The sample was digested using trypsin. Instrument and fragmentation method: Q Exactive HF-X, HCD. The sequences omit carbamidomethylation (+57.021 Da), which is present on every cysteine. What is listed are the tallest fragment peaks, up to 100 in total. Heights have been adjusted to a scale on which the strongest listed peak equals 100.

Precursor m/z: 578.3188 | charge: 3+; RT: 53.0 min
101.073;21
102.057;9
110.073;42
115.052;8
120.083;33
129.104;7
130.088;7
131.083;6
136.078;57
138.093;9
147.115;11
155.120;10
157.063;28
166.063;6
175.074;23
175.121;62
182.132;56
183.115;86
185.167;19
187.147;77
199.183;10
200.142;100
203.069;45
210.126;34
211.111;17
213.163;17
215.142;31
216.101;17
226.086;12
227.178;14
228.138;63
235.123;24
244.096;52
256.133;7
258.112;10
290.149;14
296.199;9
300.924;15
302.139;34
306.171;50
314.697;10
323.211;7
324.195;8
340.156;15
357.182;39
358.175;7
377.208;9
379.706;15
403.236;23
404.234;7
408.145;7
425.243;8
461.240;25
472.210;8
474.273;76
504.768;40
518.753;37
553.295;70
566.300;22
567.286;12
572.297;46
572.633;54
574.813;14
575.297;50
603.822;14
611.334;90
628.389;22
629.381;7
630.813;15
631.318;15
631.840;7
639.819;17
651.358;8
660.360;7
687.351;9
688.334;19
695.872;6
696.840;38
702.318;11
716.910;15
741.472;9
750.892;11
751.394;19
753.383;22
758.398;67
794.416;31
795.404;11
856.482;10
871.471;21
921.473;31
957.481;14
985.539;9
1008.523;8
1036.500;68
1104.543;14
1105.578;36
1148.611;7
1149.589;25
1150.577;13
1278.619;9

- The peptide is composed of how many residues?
  14 residues long.

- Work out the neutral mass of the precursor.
  1731.935 Da, from (m/z − 1.00728) × 3.

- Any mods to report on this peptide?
  No, there is none to report.

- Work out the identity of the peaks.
  y1 175.121, y2 290.149, y5 628.389, y5++ 314.697, y6 741.472, y8 985.539, y9 1148.611, y9++ 574.813, y11++ 695.872, b2 215.142, y9-NH3++ 566.300, y12-H2O++ 750.892, y12-NH3++ 751.394, a2 187.147, immonium Q 101.073, immonium E 102.057, immonium Y 136.078

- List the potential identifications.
  TLQELYEDLPIKDR
Confidence: secure, 98%
Other contenders: nothing close

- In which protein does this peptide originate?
  CCA-adding enzyme (cca, A0A7Z8G4R5, Carnobacterium divergens), residues 331 to 344.

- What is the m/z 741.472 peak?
  The peak at m/z 741.472 is y6: the last 6 residues (LPIKDR), charge 1+.